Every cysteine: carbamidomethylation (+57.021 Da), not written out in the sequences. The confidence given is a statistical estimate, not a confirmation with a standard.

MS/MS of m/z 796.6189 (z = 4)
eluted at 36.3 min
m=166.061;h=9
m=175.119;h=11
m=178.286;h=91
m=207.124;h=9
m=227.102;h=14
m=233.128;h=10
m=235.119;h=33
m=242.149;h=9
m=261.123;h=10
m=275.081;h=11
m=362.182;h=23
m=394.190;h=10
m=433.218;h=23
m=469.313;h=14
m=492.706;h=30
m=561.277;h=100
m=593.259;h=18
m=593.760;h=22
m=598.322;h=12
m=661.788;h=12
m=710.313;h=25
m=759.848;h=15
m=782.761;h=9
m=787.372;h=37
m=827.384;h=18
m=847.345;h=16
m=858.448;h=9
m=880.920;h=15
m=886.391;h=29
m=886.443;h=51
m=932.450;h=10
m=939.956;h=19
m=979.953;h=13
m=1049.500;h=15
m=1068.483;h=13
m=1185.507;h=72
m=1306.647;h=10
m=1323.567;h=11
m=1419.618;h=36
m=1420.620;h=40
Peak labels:
175.119 y1
886.391 y6
1185.507 y9
593.259 y9++
661.788 y10++
1419.618 y11
710.313 y11++
759.848 y12++
362.182 b3
433.218 b4
561.277 b5
787.372 b7
394.190 b7++
886.443 b8
1049.500 b9
1323.567 b11
492.706 y7-NH3++
858.448 a8
207.124 internal-PH-CO
227.102 internal-PE
235.119 internal-PH
242.149 internal-LQ
275.081 internal-CN
593.760 y9++ isotope
1420.620 y11 isotope
Proposed peptide: [Gln->pyro-Glu]-QIHAQPEVYCNTLQVPHPSDHMWQER, secure, 99%
PTMs: cyclisation to pyroglutamate on the N-terminus
Chemical formula: C139H203N41O42S2
Monoisotopic mass: 3182.4451 Da
Mass error: +0.4 ppm
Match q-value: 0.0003
Precursor neutral mass: 3182.446 Da

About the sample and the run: The sample derives from Escherichia coli. Conditions of this sample: run type: fraction series; strain: K12; material: affinity pull-down eluate from cell lysate; genotype: SPA-tagged nusG; treatment: anti-FLAG pull-down, bait NusG; extract: sulfo-SDA crosslinked tryptic peptides, peptide size exclusion fraction; fraction: SEC fraction 07. Proteolysis was carried out with trypsin. Spectrometer: Orbitrap Fusion Lumos.